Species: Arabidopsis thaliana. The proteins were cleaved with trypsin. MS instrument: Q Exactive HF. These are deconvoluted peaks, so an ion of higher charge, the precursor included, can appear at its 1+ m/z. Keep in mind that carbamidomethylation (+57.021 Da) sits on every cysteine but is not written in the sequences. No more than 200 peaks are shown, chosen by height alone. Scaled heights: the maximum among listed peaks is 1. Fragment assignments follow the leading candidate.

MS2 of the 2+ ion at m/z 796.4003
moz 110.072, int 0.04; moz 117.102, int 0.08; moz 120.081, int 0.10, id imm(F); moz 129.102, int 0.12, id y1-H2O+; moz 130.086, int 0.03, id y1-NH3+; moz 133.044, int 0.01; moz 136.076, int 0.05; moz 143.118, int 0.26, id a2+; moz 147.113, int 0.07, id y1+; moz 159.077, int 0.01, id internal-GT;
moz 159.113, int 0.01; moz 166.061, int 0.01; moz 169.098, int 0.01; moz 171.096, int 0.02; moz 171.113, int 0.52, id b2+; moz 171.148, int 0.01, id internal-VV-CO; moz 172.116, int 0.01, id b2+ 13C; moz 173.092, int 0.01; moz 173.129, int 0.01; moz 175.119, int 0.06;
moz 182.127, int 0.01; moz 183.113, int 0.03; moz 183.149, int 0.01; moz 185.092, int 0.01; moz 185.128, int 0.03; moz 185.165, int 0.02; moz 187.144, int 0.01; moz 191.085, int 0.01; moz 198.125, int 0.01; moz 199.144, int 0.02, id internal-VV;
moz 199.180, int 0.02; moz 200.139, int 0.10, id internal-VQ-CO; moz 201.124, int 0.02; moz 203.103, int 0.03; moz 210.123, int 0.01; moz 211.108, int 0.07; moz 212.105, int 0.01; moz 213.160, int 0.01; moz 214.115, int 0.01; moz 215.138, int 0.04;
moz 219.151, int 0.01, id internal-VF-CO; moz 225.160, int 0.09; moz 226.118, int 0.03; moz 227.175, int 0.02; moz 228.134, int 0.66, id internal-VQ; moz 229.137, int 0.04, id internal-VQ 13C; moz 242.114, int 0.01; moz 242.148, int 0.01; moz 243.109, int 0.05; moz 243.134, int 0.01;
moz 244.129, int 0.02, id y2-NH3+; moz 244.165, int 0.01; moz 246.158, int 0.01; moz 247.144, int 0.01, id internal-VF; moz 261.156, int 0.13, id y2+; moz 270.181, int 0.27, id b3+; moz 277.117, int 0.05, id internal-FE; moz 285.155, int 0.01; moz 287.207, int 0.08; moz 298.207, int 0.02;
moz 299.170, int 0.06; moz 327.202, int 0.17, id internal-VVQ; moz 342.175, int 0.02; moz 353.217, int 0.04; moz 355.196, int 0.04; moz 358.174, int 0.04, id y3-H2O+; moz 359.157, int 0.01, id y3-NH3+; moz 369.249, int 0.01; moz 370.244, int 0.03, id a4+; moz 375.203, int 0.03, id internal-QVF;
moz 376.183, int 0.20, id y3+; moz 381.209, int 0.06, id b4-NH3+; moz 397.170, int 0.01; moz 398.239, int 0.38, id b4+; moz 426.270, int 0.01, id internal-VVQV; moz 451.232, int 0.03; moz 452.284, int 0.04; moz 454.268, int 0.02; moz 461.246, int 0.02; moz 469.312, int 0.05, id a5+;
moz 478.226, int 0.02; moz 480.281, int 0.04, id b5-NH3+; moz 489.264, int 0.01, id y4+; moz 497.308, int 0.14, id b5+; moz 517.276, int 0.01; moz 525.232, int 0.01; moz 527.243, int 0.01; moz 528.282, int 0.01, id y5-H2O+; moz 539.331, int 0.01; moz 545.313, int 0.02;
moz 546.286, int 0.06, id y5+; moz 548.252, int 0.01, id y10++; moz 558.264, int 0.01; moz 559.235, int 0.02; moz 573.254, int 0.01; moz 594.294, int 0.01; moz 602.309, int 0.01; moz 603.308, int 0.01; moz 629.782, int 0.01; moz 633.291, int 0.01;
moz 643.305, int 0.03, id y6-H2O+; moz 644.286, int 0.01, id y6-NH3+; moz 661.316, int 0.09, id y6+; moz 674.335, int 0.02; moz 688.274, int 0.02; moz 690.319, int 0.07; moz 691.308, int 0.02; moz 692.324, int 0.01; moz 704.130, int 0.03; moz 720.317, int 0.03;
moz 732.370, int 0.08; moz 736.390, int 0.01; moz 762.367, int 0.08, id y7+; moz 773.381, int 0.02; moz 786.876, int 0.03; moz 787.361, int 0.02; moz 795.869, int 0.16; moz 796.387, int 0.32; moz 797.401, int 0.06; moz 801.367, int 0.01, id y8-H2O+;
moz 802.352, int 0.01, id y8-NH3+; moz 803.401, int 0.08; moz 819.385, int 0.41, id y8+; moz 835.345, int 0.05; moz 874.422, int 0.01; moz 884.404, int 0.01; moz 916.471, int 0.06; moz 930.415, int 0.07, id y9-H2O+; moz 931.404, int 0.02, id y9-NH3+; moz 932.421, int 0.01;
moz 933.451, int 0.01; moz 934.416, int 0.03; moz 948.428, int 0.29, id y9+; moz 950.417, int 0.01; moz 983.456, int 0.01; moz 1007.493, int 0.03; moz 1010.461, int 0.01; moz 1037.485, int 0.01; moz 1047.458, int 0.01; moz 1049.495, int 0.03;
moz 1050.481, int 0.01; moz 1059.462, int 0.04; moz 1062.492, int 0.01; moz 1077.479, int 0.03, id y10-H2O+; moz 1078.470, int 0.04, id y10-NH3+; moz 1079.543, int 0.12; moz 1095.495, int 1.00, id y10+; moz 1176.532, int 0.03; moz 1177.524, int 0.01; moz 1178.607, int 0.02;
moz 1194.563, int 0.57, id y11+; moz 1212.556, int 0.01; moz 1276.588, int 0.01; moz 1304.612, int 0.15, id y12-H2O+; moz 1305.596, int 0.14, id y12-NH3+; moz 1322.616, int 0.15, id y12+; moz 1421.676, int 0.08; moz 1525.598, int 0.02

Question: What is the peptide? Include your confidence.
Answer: AVVQVFEGTS(+27.99)GIDNK
Confidence: 90%

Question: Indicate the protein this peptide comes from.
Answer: V-type proton ATPase subunit B2 (VHA-B2, Q9SZN1), residues 67 to 81 (not unique: other genes encoding it, 7).

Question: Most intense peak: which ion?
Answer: m/z 1095.495 represents y10+, namely the last 10 residues (FEGTSGIDNK), charge 1+.

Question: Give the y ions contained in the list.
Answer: y1, y2, y3, y4, y5, y6, y7, y8, y9, y10, y11 and y12.

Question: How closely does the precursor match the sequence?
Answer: The calculated m/z equals 796.4018; accordingly, the error equals -1.8 ppm.